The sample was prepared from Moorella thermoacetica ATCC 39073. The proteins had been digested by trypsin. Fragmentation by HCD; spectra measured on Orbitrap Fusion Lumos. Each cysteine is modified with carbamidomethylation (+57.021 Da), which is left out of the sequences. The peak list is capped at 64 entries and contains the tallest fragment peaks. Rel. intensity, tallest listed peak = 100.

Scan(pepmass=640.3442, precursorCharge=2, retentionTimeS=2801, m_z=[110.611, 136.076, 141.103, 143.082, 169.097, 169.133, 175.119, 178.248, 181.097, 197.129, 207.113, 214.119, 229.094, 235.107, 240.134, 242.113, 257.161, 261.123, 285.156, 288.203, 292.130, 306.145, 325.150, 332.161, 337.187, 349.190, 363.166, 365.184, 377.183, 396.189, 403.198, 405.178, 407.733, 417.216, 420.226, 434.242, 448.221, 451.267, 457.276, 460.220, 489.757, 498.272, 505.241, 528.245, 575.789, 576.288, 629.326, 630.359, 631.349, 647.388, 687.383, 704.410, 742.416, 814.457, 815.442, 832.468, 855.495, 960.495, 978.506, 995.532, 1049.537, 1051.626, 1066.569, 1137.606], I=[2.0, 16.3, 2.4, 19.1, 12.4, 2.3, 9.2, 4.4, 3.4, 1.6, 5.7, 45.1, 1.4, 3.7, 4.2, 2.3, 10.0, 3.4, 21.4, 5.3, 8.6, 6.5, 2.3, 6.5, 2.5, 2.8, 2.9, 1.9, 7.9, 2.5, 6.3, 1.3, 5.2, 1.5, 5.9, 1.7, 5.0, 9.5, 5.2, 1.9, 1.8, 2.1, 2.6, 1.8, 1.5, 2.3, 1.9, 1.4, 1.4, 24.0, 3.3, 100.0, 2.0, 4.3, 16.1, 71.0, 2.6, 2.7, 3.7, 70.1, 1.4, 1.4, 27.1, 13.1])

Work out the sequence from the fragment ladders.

The precursor m/z of 640.3442 at charge 2+ translates to a neutral mass of 1278.674 Da.

y ions in order from the C-terminus, measured from water plus a proton (19.018):
y1 175.119: +156.101 = R
y2 288.203: +113.084 = L/I
y3 451.267: +163.064 = Y
y5 647.388: +196.121 = a gap (could be P + V, in either order)
y6 704.410: +57.022 = G
y7 832.468: +128.058 = Q
y8 995.532: +163.064 = Y
y9 1066.569: +71.037 = A
y10 1137.606: +71.037 = A
Whole peptide (MH+) minus the last y ion: 142.08 = maybe A + A

b series, N-terminal residue first, counted from a proton (1.007):
b2 143.082: +142.075 = maybe A + A
b3 214.119: +71.037 = A
b4 285.156: +71.037 = A
b5 448.221: +163.065 = Y

Reading, N- to C-terminus: <gap 142.075>AAYQG<gap 196.121>YLR (unresolved stretches are given as masses). Leu and Ile weigh the same, so both are written L.

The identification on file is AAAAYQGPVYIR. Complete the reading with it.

AA accounts for the 142.075 gap (calc. 142.074).
PV accounts for the 196.121 gap (calc. 196.121).
Peptide mass: 1278.672 Da (calculated).

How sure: near certain, 99%
Assignments: 175.119 -> y1 | 288.203 -> y2 | 451.267 -> y3 | 647.388 -> y5 | 704.410 -> y6 | 832.468 -> y7 | 995.532 -> y8 | 498.272 -> y8++ | 1066.569 -> y9 | 1137.606 -> y10 | 143.082 -> b2 | 214.119 -> b3 | 285.156 -> b4 | 448.221 -> b5 | 434.242 -> y3-NH3 | 630.359 -> y5-NH3 | 687.383 -> y6-NH3 | 815.442 -> y7-NH3 | 978.506 -> y8-NH3 | 489.757 -> y8-NH3++ | 1049.537 -> y9-NH3 | 257.161 -> a4 | 420.226 -> a5 | 169.133 -> internal-PV-CO | 197.129 -> internal-PV | 207.113 -> internal-AY-CO | 235.107 -> internal-AY | 292.130 -> internal-YQ | 306.145 -> internal-AAY | 363.166 -> internal-AYQ | 377.183 -> internal-AAAY | 417.216 -> internal-GPVY | 136.076 -> imm(Y)